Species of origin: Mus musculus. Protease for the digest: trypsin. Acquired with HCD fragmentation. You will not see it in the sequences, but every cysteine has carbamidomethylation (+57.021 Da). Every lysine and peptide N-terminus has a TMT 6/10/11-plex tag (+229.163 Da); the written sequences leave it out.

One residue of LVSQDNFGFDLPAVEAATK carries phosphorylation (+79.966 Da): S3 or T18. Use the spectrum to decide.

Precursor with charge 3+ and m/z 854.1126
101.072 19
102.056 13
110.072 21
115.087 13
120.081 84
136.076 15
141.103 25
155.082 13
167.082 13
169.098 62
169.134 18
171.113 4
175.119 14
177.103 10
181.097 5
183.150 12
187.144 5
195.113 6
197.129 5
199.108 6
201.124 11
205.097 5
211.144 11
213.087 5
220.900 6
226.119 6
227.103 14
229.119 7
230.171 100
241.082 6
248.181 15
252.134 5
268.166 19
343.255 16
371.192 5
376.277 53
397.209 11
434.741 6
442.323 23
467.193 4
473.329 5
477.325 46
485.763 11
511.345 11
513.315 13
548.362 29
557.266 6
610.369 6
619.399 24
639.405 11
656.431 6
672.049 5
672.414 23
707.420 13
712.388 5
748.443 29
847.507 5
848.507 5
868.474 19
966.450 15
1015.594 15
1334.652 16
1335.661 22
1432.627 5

It is on S3, making the peptide LVS(ph)QDNFGFDLPAVEAATK. y2 at 477.325, y3 at 548.362 and y5 at 748.443 will fit S3 but will not fit T18.

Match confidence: 0.99
Peak labels: 101.072: immonium Q, 102.056: immonium E, 120.081: immonium F, 230.171: tag ion, 268.166: internal-PAV, 343.255: b1, 371.192: internal-AVEA, 376.277: y1, 397.209: internal-DLPA, 442.323: b2, 467.193: internal-FGFD, 477.325: y2, 511.345: b3-98, 548.362: y3, 619.399: y4, 639.405: b4-98, 748.443: y5, 847.507: y6, 848.507: y6 M+1, 868.474: b6-98, 966.450: b6, 1015.594: y8, 1334.652: b10-98, 1335.661: b10-98 M+1, 1432.627: b10